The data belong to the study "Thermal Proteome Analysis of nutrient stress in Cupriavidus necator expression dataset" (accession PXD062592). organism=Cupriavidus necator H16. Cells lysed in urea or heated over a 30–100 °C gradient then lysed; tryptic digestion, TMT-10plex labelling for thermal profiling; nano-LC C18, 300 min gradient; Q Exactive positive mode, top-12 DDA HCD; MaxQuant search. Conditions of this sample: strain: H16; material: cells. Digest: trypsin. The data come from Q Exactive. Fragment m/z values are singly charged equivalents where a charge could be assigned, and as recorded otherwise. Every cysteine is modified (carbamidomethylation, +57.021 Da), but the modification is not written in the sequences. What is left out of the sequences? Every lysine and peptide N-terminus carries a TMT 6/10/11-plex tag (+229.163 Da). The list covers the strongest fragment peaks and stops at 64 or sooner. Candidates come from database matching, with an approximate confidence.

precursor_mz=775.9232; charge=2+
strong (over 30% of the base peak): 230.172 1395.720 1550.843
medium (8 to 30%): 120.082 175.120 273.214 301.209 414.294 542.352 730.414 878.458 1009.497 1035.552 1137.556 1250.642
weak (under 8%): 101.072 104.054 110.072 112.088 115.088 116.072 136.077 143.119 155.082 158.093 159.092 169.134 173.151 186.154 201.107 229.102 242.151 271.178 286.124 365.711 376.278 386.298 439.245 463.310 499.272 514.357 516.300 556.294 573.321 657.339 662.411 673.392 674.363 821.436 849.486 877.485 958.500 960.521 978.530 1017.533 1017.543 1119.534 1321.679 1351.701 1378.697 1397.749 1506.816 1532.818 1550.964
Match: ALQMGFTGPMLR [99%]
Modified residues: only the fixed ones | Molecular formula: C66[13C]4H116N17[15N]O17S2 | Mass error: +0.4 ppm | Share of listed intensity explained: 74% | Source protein: NADH-quinone oxidoreductase subunit D (nuoD, Q0KCS7) | Residues: 235-246 | Precursor neutral mass: 1549.832 Da | Order not shown by the fragments: P9-L11
What each peak is: imm. Q 101.072, imm. M 104.054, imm. R-17 112.088, imm. F 120.082, internal-GP 155.082, y1-17 158.093, y1 175.120, internal-PM-28 201.107, internal-PM 229.102, whole tag 230.172, internal-LQ 242.151, y2-17 271.178, a1 273.214, internal-GPM 286.124, b1 301.209, a2 386.298, b2 414.294, y4-17 499.272, a3 514.357, y4 516.300, b3 542.352, y5-17 556.294, y5 573.321, y6-17 657.339, b4 673.392, y6 674.363, b5 730.414, y7 821.436, a6 849.486, b6 877.485, y8 878.458, b7-18 960.521, b7 978.530, y9 1009.497, b8-18 1017.543, b8 1035.552, y10 1137.556, y11 1250.642, parent 1550.843